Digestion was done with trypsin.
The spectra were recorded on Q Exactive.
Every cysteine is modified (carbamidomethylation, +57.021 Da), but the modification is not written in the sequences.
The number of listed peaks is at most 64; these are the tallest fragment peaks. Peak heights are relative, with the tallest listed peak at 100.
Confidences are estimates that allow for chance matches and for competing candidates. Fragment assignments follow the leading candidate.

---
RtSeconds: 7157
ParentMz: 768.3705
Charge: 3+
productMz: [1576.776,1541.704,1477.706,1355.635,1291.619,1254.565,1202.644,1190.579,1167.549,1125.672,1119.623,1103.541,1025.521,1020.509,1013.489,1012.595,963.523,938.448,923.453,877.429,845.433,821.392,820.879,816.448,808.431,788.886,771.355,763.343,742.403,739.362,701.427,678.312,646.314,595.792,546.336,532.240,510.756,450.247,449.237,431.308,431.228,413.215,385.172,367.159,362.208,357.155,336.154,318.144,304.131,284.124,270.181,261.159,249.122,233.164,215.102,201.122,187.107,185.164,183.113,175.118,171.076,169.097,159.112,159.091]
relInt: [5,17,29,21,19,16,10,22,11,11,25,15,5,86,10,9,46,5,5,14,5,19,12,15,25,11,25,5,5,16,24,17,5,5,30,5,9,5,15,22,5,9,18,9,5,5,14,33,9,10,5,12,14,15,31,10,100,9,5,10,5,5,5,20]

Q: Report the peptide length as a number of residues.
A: Peptide length = 19 residues.

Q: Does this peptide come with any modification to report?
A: Modified: yes (oxidation on M11).

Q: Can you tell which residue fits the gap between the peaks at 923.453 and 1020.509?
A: Spacing 97.056 -> proline (P), residue mass 97.053.

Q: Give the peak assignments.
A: 431.308 [y_3], 546.336 [y_4], 808.431 [y_6], 923.453 [y_7], 1020.509 [y_8], 510.756 [y_8++], 1167.549 [y_9], 1254.565 [y_10], 1355.635 [y_11], 678.312 [y_11++], 1541.704 [y_12], 771.355 [y_12++], 820.879 [y_13++], 877.429 [y_14++], 215.102 [b_2], 1103.541 [y_9-CH4SO], 1190.579 [y_10-CH4SO], 1291.619 [y_11-CH4SO], 646.314 [y_11-CH4SO++], 1477.706 [y_12-CH4SO], 1576.776 [y_13-CH4SO], 788.886 [y_13-CH4SO++], 845.433 [y_14-CH4SO++], 284.124 [b_3-H2O], 385.172 [b_4-H2O], 532.240 [b_5-H2O], 187.107 [a_2], 233.164 [internal FL-CO], 249.122 [internal TF], 261.159 [internal FL], 318.144 [internal STF-H2O], 336.154 [internal STF], 362.208 [internal TFL], 449.237 [internal STFL], 159.091 [W immonium]

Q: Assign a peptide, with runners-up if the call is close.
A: DVSTFLVWTSM[Oxidation]PDFDDRKK
Estimated probability: 99%

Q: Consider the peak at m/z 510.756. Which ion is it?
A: Ion: y_8++. m/z: 510.756. Corresponds to the last 8 residues (PDFDDRKK), charge 2+.

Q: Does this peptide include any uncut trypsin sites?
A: Missed sites: 2, after R17 and K18.